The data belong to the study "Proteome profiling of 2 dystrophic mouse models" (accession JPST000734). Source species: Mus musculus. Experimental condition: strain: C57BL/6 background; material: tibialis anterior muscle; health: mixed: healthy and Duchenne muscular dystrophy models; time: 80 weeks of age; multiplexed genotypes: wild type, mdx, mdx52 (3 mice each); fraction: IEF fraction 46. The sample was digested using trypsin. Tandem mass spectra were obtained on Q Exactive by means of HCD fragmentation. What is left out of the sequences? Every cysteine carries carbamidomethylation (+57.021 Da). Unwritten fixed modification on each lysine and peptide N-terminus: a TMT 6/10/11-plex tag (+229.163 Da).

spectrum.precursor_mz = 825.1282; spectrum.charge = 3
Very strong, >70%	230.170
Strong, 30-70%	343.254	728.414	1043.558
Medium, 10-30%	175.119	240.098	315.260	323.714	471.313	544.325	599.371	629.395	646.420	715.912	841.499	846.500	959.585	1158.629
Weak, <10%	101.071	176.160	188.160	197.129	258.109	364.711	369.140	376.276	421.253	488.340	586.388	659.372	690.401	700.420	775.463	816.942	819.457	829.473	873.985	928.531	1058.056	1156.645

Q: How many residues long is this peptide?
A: Peptide length = 18 residues.

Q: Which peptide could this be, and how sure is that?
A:
* LQQEISDLTEQIAEGGKR 99%

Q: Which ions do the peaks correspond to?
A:
- Imm-Q, 101.071
- y1, 175.119
- tag ion, 230.170
- internal QE-H2O, 240.098
- internal QE, 258.109
- a1, 315.260
- y4 2+, 323.714
- b1, 343.254
- b2, 471.313
- y8 2+, 544.325
- b3, 599.371
- y4-NH3, 629.395
- y4, 646.420
- y10 2+, 659.372
- a4, 700.420
- y11 2+, 715.912
- b4, 728.414
- y5, 775.463
- y13 2+, 816.942
- prec-NH3 3+, 819.457
- y6-NH3, 829.473
- b5, 841.499
- y6, 846.500
- b6, 928.531
- y7, 959.585
- b7, 1043.558
- b8, 1156.645